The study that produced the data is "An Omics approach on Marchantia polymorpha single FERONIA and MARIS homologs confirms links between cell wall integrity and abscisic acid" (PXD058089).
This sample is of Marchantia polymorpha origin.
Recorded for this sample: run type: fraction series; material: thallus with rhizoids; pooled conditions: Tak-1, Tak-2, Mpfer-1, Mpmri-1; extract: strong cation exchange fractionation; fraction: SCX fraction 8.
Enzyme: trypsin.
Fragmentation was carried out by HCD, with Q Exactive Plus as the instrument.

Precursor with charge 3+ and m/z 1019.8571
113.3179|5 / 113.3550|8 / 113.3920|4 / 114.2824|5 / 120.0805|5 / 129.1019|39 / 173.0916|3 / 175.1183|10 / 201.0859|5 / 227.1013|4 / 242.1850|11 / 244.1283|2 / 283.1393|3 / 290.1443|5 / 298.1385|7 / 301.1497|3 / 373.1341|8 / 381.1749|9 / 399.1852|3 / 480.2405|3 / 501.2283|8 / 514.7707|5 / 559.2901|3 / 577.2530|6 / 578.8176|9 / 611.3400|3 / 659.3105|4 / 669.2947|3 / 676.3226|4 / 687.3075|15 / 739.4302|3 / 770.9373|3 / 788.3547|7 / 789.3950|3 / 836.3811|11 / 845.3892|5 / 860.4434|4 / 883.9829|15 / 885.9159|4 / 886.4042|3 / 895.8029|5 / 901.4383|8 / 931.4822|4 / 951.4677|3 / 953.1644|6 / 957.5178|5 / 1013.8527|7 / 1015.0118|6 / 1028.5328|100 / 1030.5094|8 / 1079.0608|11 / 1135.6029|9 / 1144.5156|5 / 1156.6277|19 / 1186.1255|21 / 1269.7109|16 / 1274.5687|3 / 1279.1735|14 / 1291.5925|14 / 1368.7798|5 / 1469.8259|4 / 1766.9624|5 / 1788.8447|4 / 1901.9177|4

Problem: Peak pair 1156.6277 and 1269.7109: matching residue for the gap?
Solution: The residue matching the gap of 113.0832 is leucine or isoleucine (L/I), residue mass 113.0841.

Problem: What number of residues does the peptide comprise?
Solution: The peptide has 28 residues.

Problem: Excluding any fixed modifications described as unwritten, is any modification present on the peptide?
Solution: No, nothing to report.

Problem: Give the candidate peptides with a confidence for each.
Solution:
- AEGDKWTLENFPEATVLKPAALVGTEDR [0.99]

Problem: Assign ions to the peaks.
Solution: 175.1183 (y1); 290.1443 (y2); 577.2530 (y5); 676.3226 (y6); 860.4434 (y8); 931.4822 (y9); 1028.5328 (y10); 514.7707 (y10(2+)); 1156.6277 (y11); 578.8176 (y11(2+)); 1269.7109 (y12); 1368.7798 (y13); 1469.8259 (y14); 770.9373 (y15(2+)); 1766.9624 (y17); 883.9829 (y17(2+)); 957.5178 (y18(2+)); 1079.0608 (y20(2+)); 1135.6029 (y21(2+)); 1186.1255 (y22(2+)); 1279.1735 (y23(2+)); 953.1644 (y26(3+)); 201.0859 (b2); 373.1341 (b4); 501.2283 (b5); 687.3075 (b6); 788.3547 (b7); 901.4383 (b8); 1144.5156 (b10); 1291.5925 (b11); 845.3892 (b15(2+)); 1788.8447 (b16); 1901.9177 (b17); 951.4677 (b17(2+)); 669.2947 (b6-H2O); 1274.5687 (b11-NH3); 836.3811 (b15-H2O(2+)); 885.9159 (b16-H2O(2+)); 886.4042 (b16-NH3(2+)); 173.0916 (a2); 659.3105 (a6); 1013.8527 (precursor-H2O(3+)); 227.1013 (int. PE); 242.1850 (int. LK); 244.1283 (int. DK); 298.1385 (int. PEA); 301.1497 (int. GDK); 399.1852 (int. PEAT); 611.3400 (int. PEATVL); 120.0805 (imm(F))